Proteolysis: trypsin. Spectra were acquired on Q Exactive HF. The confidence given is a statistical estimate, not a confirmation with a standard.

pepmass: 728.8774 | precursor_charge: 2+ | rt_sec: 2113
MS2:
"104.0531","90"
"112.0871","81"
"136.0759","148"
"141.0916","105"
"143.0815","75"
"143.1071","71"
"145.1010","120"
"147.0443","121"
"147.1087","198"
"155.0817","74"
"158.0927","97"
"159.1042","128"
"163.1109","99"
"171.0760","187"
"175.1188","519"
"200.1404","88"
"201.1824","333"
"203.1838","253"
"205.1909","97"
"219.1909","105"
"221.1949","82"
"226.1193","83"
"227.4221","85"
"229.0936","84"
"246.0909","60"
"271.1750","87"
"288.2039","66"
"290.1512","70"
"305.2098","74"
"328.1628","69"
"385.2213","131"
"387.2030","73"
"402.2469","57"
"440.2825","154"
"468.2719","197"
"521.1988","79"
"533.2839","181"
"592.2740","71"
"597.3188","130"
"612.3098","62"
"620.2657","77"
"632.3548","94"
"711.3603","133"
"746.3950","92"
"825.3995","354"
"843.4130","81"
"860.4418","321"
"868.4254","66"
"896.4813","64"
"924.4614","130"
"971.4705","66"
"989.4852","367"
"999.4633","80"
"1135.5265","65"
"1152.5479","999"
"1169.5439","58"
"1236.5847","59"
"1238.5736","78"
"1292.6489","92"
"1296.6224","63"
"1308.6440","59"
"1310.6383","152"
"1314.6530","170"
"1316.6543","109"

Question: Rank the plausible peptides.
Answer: (+304.21)-YENNVMNIR
Certainty: confident

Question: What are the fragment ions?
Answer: {"imm(M)": 104.05, "imm(R-NH3)": 112.09, "imm(Y)": 136.08, "y1-NH3": 158.09, "y1": 175.12, "internal NN": 229.09, "internal MN": 246.09, "y2-NH3": 271.18, "y2": 288.20, "cleaved tag": 305.21, "internal NNV": 328.16, "y3-NH3": 385.22, "y3": 402.25, "a1": 440.28, "b1": 468.27, "y4": 533.28, "b2": 597.32, "y5": 632.35, "b3": 711.36, "y6": 746.40, "b4": 825.40, "y7-NH3": 843.41, "y7": 860.44, "a5": 896.48, "b5": 924.46, "y8-H2O": 971.47, "y8": 989.49, "b7-NH3": 1152.55, "b7": 1169.54}

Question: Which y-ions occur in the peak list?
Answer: y1, y2, y3, y4, y5, y6, y7 and y8.